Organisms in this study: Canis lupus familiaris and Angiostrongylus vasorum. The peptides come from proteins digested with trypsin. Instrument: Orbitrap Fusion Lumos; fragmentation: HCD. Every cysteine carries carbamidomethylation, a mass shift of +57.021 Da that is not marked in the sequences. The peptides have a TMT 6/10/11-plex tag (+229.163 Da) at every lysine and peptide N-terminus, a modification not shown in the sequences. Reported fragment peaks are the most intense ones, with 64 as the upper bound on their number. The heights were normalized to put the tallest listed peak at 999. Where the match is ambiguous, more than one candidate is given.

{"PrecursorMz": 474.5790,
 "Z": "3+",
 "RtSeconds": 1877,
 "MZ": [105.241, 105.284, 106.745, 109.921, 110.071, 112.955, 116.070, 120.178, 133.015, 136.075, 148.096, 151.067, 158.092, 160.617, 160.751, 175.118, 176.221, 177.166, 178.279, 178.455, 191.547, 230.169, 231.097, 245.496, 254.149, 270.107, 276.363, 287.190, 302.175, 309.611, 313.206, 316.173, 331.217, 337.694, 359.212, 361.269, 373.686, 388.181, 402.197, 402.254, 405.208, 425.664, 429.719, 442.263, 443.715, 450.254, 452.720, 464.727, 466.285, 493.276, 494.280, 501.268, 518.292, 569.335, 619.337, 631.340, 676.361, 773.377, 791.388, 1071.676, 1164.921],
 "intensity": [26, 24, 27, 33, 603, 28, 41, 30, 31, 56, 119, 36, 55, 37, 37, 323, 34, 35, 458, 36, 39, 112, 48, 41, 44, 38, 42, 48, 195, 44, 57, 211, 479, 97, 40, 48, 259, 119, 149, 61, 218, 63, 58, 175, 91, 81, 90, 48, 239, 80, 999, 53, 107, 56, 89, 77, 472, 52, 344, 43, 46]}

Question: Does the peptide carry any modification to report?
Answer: No, there is none to report.

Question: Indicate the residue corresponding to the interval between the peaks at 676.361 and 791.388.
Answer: The match is aspartate (D): gap 115.027, residue mass 115.027.

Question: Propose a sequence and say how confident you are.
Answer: TYHDGTITER, 99%

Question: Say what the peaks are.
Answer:
- 110.07: immonium H
- 136.08: immonium Y
- 158.09: y1-17
- 175.12: y1
- 230.17: intact tag
- 231.10: int(TE)
- 316.17: b3^2+
- 331.22: b1
- 373.69: b4^2+
- 388.18: y3-17
- 402.20: b5^2+
- 405.21: y3
- 443.72: b6-18^2+
- 452.72: b6^2+
- 464.73: y8^2+
- 466.29: a2
- 494.28: b2
- 501.27: y4-17
- 518.29: y4
- 619.34: y5
- 631.34: b3
- 676.36: y6
- 773.38: y7-18
- 791.39: y7

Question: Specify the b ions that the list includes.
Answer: b1, b2, b3, b4, b5 and b6.

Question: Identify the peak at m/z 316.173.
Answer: The peak at m/z 316.173 is b3^2+: the first 3 residues (TYH), charge 2+.

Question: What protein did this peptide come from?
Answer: Complement factor D (CFD, A0A8C0S7R6, Canis lupus), residues 345 to 354; the same sequence is also encoded elsewhere (other genes: 1).